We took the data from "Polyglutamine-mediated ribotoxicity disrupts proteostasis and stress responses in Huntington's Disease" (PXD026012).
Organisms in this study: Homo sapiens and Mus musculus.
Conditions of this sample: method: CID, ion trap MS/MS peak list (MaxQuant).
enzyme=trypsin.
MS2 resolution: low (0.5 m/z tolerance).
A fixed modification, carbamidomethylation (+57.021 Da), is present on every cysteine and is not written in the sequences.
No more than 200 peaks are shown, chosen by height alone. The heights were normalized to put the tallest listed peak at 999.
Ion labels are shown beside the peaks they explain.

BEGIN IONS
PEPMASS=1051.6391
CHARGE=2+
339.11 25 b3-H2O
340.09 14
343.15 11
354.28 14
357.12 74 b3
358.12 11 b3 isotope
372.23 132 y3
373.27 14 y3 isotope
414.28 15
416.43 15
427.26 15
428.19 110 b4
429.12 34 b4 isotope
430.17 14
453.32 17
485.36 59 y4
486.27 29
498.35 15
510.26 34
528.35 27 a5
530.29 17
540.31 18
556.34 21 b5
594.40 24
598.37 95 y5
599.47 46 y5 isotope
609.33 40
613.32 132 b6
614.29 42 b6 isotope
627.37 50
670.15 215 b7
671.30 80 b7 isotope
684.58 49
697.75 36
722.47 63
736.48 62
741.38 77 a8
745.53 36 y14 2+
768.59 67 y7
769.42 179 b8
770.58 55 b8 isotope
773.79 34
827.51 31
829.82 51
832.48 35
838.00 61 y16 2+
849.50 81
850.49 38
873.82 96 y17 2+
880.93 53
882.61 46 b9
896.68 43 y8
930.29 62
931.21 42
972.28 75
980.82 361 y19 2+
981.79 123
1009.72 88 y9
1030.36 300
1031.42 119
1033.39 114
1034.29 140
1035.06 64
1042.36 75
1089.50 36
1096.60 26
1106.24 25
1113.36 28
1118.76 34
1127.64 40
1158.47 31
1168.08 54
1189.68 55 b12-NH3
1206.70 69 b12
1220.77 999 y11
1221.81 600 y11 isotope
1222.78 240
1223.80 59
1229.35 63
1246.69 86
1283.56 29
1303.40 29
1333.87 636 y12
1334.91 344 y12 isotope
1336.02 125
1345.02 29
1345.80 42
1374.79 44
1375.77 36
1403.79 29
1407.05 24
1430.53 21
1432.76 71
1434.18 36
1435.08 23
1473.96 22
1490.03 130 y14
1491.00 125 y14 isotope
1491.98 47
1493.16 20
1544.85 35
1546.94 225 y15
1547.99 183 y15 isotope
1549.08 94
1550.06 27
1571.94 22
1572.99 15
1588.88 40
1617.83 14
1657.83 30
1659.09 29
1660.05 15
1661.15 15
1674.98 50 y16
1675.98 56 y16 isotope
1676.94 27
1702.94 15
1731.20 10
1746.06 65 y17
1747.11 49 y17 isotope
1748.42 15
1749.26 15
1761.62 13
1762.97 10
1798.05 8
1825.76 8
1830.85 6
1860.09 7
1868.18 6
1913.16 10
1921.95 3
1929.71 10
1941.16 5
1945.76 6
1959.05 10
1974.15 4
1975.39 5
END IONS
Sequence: (+43.01)-VTIAQGGVLPNIQAVLLPKK
How sure: 90%
Runners-up: nothing close
PTMs: carbamylation on the N-terminus
Molecular formula: C96H168N26O26
Precursor mass error: +0.6 ppm
Explained intensity: 60%
Cleavages seen: 14 of 19
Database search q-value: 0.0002
Precursor neutral mass: 2101.264 Da